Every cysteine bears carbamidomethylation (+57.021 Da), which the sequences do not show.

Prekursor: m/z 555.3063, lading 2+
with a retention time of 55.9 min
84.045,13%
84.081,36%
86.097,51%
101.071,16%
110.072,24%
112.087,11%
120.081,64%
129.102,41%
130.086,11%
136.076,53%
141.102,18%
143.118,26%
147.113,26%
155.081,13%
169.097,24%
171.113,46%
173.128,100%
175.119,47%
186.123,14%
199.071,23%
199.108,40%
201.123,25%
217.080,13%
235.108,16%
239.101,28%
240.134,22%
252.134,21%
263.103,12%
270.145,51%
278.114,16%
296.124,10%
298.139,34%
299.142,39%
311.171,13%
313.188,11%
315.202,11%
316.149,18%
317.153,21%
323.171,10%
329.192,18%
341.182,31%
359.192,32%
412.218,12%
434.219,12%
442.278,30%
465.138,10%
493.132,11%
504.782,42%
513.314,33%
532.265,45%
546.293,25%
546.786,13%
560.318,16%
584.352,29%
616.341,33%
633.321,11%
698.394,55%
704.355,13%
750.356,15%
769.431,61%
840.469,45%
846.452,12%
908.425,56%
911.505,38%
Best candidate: TPAAANAAPVAR
Match probability: 99%
Chemical formula: C47H80N16O15; Share of listed intensity explained: 37%; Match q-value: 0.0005; Measured neutral mass: 1108.598 Da; Specificity: one end was not made by the enzyme; Order not shown by the fragments: P9-A11
Annotated peaks: 175.12 [y1+], 442.28 [y4+], 513.31 [y5+], 584.35 [y6+], 698.39 [y7+], 769.43 [y8+], 840.47 [y9+], 911.51 [y10+], 504.78 [y11++], 199.11 [b2+], 270.15 [b3+], 341.18 [b4+], 412.22 [b5+], 252.13 [b3-H2O+], 323.17 [b4-H2O+], 846.45 [b10-H2O+], 171.11 [a2+], 313.19 [a4+], 240.13 [internal PAA], 311.17 [internal PAAA], 112.09 [imm. R-NH3]

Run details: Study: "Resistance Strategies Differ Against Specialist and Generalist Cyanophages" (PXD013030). The proteins had been digested by trypsin. MS/MS on Q Exactive, fragmentation by HCD.